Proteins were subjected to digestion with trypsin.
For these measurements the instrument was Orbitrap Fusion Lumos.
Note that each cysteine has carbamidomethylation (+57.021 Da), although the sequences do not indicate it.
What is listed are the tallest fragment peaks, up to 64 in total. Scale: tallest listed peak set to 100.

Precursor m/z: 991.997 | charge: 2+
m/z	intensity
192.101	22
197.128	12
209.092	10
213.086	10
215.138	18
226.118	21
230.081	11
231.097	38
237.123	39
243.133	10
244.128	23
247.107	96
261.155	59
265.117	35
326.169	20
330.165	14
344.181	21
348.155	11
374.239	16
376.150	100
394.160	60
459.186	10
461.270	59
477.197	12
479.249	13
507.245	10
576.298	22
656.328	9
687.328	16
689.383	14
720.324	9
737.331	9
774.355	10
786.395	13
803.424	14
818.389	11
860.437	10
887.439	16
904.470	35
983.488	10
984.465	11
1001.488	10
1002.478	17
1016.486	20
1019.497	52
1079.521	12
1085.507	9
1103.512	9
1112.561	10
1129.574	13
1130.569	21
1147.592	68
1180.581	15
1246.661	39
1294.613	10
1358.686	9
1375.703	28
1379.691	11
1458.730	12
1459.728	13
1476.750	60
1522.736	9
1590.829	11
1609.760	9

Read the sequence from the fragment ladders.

The 2+ precursor ion, m/z 991.997, has neutral mass 1981.979 Da.

y-ion series, C-terminus onward, starting at 19.018 (water plus a proton):
y2 261.155: +242.137 = possibly E + L/I, or K + N (order not shown)
y3 374.239: +113.084 = L/I
y4 461.270: +87.031 = S
y5 576.298: +115.028 = D
y6 689.383: +113.085 = L/I
y7 803.424: +114.041 = N
y8 904.470: +101.046 = T
y9 1019.497: +115.027 = D
y10 1147.592: +128.095 = K
y11 1246.661: +99.069 = V
y12 1375.703: +129.042 = E
y13 1476.750: +101.047 = T
Last y ion to whole peptide (MH+): 506.24 = an unread stretch

b ions, from the N-terminus, starting at a proton (1.007):
b2 265.117: +264.110 = possibly T + Y (order not shown)
b3 394.160: +129.043 = E
b4 507.245: +113.085 = L/I
b6 737.331: +230.086 = possibly E + T (order not shown)
b? 1079.521: +342.190 = possibly R + W (order not shown)
b? 1180.581: +101.060 = T
b? 1294.613: +114.032 = N
b? 1522.736: +228.123 = possibly D + L/I, or E + V (order not shown)
b? 1609.760: +87.024 = S
Difference between MH+ less water and the last b ion: 355.22 = an unread stretch

These steps get as far as (264.110 Da)ELTEVKDTNLDSL(242.137 Da), leaving the gaps open. Read L as L or I.

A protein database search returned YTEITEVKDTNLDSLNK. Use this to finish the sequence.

264.110 Da is YT, whose residues add up to 264.111.
242.137 Da is NK, whose residues add up to 242.138.
Peptide mass: 1981.984 Da (calculated).

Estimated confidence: very high
Fragment ions:
ion	m/z
IT-H2O internal	197.128
TE-H2O internal	213.086
IT internal	215.138
TE internal	231.097
a2	237.123
EI internal	243.133
y2-NH3	244.128
b2-H2O	247.107
y2	261.155
b2	265.117
TEI-H2O internal	326.169
TEV internal	330.165
TEI internal	344.181
y3	374.239
b3-H2O	376.150
b3	394.160
y4	461.270
a4	479.249
b4	507.245
y5	576.298
y6	689.383
b6	737.331
y7-NH3	786.395
y7	803.424
b7-H2O	818.389
y8-NH3	887.439
y8	904.470
prec-NH3++	983.488
y9-H2O	1001.488
y9-NH3	1002.478
y9	1019.497
b9	1079.521
y10-H2O	1129.574
y10-NH3	1130.569
y10	1147.592
b10	1180.581
y11	1246.661
b11	1294.613
y12-NH3	1358.686
y12	1375.703
y13-H2O	1458.730
y13-NH3	1459.728
y13	1476.750
b13	1522.736
b14	1609.760